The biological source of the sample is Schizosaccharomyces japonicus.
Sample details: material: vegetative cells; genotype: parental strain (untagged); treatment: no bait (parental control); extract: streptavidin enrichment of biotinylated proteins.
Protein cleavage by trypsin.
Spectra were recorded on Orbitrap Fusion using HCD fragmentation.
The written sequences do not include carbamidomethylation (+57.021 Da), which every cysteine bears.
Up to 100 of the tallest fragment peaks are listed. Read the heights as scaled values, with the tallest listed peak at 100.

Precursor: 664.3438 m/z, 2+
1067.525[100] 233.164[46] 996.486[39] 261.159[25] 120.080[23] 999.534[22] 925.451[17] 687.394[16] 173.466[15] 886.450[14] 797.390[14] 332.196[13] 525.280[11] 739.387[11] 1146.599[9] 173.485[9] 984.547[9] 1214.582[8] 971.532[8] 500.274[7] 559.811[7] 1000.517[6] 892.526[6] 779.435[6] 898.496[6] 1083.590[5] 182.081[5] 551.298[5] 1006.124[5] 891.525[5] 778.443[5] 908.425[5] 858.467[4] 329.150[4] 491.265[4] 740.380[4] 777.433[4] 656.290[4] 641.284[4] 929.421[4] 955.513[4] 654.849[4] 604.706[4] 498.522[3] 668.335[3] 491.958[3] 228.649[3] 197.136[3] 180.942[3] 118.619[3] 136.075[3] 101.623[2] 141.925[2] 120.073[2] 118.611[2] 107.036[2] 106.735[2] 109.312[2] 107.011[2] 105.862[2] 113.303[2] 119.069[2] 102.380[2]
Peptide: LFAAQRPNTFY (0.99)
Modified residues: none
Chemical formula: C63H90N16O16
Calculated mass: 1326.6721 Da
Intensity explained: 64%
Source protein: 60S ribosomal protein L20 (rpl20Aa, B6K219)
Organism: Schizosaccharomyces japonicus
Measured neutral mass: 1326.673 Da
Stretches of unproven order: P7-N8
Explained peaks:
imm. F 120.080
imm. Y 136.075
y1 182.081
a2 233.164
b2 261.159
y2 329.150
b3 332.196
b9-H2O(2+) 491.265
b9(2+) 500.274
y5 641.284
b6 687.394
y6 797.390
b8 898.496
y7-NH3 908.425
y7 925.451
y8 996.486
b9 999.534
y9 1067.525
b10 1146.599
y10 1214.582